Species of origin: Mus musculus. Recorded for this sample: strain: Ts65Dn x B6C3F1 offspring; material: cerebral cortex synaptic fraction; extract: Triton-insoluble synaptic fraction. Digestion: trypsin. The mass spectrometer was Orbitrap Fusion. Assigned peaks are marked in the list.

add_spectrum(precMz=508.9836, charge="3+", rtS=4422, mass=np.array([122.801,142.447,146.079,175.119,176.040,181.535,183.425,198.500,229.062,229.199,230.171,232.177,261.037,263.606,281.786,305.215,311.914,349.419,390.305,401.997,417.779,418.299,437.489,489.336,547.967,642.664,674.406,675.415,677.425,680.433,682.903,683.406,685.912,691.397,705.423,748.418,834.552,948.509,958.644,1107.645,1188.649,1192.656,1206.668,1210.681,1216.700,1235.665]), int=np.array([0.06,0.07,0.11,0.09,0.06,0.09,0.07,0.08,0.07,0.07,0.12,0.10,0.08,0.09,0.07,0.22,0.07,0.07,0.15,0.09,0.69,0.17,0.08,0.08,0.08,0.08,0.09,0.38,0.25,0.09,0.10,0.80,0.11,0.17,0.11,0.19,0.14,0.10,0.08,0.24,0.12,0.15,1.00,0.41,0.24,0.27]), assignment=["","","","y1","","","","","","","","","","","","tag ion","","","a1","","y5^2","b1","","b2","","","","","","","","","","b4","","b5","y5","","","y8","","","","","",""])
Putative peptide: (tmtpro)-IASDGLK(tmtpro)GR (high)
Molecular formula: C54[13C]14H119N15[15N]4O19
Backbone bonds with an ion: 5 of 8
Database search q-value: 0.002
Precursor neutral mass: 1523.929 Da
Stretches of unproven order: S3-D4, L6-G8